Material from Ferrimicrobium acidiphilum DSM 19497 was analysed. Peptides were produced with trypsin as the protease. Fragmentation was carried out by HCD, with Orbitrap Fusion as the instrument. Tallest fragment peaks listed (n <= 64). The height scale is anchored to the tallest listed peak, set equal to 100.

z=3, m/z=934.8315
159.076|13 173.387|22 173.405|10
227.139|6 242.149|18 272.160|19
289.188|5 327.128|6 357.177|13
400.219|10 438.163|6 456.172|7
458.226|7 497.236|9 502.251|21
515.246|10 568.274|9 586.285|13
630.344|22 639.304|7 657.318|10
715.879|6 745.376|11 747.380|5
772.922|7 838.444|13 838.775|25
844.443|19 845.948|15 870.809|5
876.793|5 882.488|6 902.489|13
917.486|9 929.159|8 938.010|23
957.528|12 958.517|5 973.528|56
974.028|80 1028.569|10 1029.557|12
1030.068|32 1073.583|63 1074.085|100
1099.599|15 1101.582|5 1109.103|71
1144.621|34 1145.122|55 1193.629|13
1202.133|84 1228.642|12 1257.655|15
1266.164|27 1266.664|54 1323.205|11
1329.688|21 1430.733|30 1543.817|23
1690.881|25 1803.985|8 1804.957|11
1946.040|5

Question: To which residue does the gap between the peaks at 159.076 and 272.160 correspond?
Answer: That is a gap of 113.084, so it matches leucine or isoleucine (L/I) (residue mass 113.084).

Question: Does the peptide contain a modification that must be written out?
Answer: Yes, namely deamidation on N5.

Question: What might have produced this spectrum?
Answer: SALQN(deam)AASIAALFLTTEAAIVDKPEEK
Estimated confidence: 0.99
Could also be: none in contention

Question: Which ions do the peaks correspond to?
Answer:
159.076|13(b2) 173.387|22(?) 173.405|10(?)
227.139|6(?) 242.149|18(LQ internal) 272.160|19(b3)
289.188|5(?) 327.128|6(?) 357.177|13(LQN(deam) internal)
400.219|10(b4) 438.163|6(?) 456.172|7(?)
458.226|7(?) 497.236|9(b5-H2O) 502.251|21(y4)
515.246|10(b5) 568.274|9(b6-H2O) 586.285|13(b6)
630.344|22(y5) 639.304|7(b7-H2O) 657.318|10(b7)
715.879|6(y13++) 745.376|11(y6) 747.380|5(?)
772.922|7(?) 838.444|13(?) 838.775|25(?)
844.443|19(y7) 845.948|15(y15++) 870.809|5(?)
876.793|5(?) 882.488|6(?) 902.489|13(y16++)
917.486|9(?) 929.159|8(prec-NH3+++) 938.010|23(y17++)
957.528|12(y8) 958.517|5(?) 973.528|56(y18++)
974.028|80(y18++ 13C) 1028.569|10(y9) 1029.557|12(?)
1030.068|32(y19++) 1073.583|63(y20++) 1074.085|100(y20++ 13C)
1099.599|15(y10) 1101.582|5(?) 1109.103|71(y21++)
1144.621|34(y22++) 1145.122|55(y22++ 13C) 1193.629|13(y23-NH3++)
1202.133|84(y23++) 1228.642|12(y11) 1257.655|15(y24-NH3++)
1266.164|27(y24++) 1266.664|54(y24++ 13C) 1323.205|11(?)
1329.688|21(y12) 1430.733|30(y13) 1543.817|23(y14)
1690.881|25(y15) 1803.985|8(y16) 1804.957|11(?)
1946.040|5(y18)

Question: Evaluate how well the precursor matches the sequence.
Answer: Theory gives m/z 934.8306; the error is then +1.0 ppm.

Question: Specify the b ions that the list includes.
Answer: b2, b3, b4, b5, b6 and b7.